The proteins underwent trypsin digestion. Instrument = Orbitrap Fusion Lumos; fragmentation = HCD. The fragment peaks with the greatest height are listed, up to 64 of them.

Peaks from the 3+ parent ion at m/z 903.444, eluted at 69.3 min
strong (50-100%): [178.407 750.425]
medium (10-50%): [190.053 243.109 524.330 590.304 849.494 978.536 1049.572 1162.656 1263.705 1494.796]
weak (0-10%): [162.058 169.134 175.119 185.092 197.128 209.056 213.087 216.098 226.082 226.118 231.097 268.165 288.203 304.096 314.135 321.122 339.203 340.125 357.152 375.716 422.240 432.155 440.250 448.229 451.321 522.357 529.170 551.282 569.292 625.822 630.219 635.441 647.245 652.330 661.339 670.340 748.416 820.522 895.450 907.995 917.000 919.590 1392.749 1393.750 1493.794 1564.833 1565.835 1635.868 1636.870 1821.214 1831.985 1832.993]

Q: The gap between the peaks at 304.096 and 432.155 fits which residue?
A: Taking the difference yields 128.059, in agreement with glutamine (Q), residue mass 128.059.

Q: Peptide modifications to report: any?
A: Yes. Modification(s): acetylation on the N-terminus and oxidation on M1.

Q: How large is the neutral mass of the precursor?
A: Computed: 2707.310 Da. Method: (m/z − 1.00728) × 3.

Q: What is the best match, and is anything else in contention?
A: (ac)-M(ox)NQNTTEPVAATETLAEVPEHVLR
Estimated confidence: 99%

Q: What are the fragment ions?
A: a1 (162.06), int. PV-CO (169.13), y1 (175.12), b1 (190.05), int. PV (197.13), int. TE-H2O (213.09), int. NT (216.10), int. TE (231.10), int. NQ (243.11), int. PVA (268.17), y2 (288.20), b2 (304.10), int. PVAA (339.20), int. NQN (357.15), y6^2 (375.72), b3 (432.16), int. PVAAT (440.25), y4 (524.33), b4-NH3 (529.17), int. PVAATE (569.29), b5-NH3 (630.22), b5 (647.25), y6 (750.43), y7 (849.49), y8 (978.54), y9 (1049.57), y10 (1162.66), y11 (1263.71), y12 (1392.75), y12 M+1 (1393.75), y13 (1493.79), y13 M+1 (1494.80), y14 (1564.83), y14 M+1 (1565.84), y15 (1635.87), y15 M+1 (1636.87), y17 (1831.99), y17 M+1 (1832.99)

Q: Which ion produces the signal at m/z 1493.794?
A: Identity of m/z 1493.794: y13 - the last 13 residues (TETLAEVPEHVLR), charge 1+.

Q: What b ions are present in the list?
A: b1, b2, b3 and b5.

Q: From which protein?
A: PR domain zinc finger protein 2 (PRDM2, Q13029), residues 1 to 24.

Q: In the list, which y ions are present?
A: y1, y2, y4, y6, y7, y8, y9, y10, y11, y12, y13, y14, y15 and y17.